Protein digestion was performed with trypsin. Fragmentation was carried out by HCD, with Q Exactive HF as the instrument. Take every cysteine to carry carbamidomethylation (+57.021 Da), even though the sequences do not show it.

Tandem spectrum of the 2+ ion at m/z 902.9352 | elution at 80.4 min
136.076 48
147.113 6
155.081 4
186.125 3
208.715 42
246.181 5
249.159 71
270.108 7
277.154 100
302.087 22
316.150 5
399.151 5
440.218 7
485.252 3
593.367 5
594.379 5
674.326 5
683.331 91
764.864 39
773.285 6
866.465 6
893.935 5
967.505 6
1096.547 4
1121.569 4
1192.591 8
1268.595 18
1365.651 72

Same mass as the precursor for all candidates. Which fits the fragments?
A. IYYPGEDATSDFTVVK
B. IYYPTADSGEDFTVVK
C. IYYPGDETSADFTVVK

The answer is C, IYYPGDETSADFTVVK. A count of matched b and y ions gives 10 for A, 9 for B and 12 for C.

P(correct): 99%
Annotated peaks:
136.076	immonium Y
147.113	y1
155.081	int. PG
246.181	y2
249.159	a2
270.108	int. PGD
277.154	b2
399.151	int. PGDE
440.218	b3
593.367	y5
674.326	y13-H2O++
683.331	y13++
764.864	y14++
866.465	y8
893.935	precursor-H2O++
967.505	y9
1096.547	y10
1268.595	y12
1365.651	y13